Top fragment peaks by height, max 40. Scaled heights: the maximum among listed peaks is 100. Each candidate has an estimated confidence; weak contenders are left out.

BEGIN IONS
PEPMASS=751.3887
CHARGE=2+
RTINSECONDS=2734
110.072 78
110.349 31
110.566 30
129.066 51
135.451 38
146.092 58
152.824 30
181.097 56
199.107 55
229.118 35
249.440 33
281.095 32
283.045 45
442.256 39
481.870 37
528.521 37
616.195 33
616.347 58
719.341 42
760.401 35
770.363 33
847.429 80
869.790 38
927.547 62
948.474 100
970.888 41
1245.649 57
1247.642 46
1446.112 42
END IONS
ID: AGQPTVTSGSPMAAVK
Match confidence: 0.90
PTMs: none
Elemental formula: C63H108N18O22S
Theoretical neutral mass: 1500.7606 Da
Error: +1.5 ppm
Protein match: Dynein light intermediate chain (DYNC1LI2, A0A671TMC1)
Residues: 375-390
Observed mass: 1500.763 Da
Order taken from the database: A1-G2, P4-V6, G9-S10, P11-K16
Annotated peaks: b2 = 129.066; y6 = 616.347; y8 = 760.401; y9 = 847.429; y10 = 948.474; y13 = 1245.649

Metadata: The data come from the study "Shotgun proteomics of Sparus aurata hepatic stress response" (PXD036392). This one is from Sparus aurata. The sample: material: liver; trial: overcrowding; time: 54 days. Cleavage enzyme: trypsin. Measured on Q Exactive.